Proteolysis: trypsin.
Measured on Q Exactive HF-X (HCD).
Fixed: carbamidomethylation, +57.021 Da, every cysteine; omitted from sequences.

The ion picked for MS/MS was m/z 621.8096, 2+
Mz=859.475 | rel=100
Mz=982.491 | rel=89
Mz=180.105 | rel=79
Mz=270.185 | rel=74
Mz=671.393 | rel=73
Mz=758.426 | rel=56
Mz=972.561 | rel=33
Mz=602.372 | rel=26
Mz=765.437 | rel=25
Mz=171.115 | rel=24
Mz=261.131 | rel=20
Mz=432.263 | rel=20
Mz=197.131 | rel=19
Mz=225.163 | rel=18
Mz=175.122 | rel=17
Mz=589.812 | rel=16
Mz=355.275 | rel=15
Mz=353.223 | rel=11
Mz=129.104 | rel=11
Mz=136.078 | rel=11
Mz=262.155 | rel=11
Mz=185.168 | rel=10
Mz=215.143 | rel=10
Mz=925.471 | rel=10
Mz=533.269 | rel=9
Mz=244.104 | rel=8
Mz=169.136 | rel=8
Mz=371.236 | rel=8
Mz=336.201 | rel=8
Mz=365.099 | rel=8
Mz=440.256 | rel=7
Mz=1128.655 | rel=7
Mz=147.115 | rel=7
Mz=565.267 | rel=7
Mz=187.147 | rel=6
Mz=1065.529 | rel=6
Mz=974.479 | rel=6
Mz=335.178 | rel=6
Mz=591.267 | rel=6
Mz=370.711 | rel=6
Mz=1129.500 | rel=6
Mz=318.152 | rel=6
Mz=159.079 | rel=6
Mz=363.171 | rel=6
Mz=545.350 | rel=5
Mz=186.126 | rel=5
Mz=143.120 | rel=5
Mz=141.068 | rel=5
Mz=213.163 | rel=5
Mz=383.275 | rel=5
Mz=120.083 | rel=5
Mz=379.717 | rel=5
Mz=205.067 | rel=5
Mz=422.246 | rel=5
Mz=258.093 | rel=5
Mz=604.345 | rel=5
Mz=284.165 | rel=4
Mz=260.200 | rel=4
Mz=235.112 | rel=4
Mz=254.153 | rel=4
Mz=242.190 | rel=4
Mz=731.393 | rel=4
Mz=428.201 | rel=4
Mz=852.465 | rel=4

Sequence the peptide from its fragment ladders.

Precursor m/z 621.8096 at 2+ works out to 1241.605 Da neutral mass.

From a start of water plus a proton (19.018), the y ions read from the C-terminal end:
y1 175.122: +156.104 = R
y2 262.155: +87.033 = S
y4 432.263: +170.108 = a gap consistent with A + V, or G + L/I
y5 545.350: +113.087 = L/I
y6 602.372: +57.022 = G
y7 765.437: +163.065 = Y
y8 925.471: +160.034 = C(+57.02)
y9 982.491: +57.020 = G
From the final y ion to the full peptide (MH+): 260.12 = a gap consistent with L/I + M(+15.99), or P + Y

b ions read from the N-terminal end; the starting point is a proton (1.007):
b2 261.131: +260.124 = a gap consistent with L/I + M(+15.99), or P + Y
b3 318.152: +57.021 = G

The steps fix <260.124>GCYGL<170.108>SR, where a mass stands for residues that they leave open. Any L could be I.

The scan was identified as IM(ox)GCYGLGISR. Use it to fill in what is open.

260.124 Da is IM(ox), whose residues add up to 260.119.
170.108 Da is GI, whose residues add up to 170.106.
Calculated mass 1241.590 Da; observed 1241.605 Da.

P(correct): 0.99
Peak assignments:
982.491 y9
602.372 y6
765.437 y7
261.131 b2
432.263 y4
197.131 b2-CH4SO
175.122 y1
589.812 precursor-CH4SO++
136.078 imm(Y)
262.155 y2
925.471 y8
533.269 y10-CH4SO++
371.236 internal-LGIS
365.099 internal-M(ox)GC
565.267 y10++
1065.529 y10-CH4SO
318.152 b3
545.350 y5
254.153 b3-CH4SO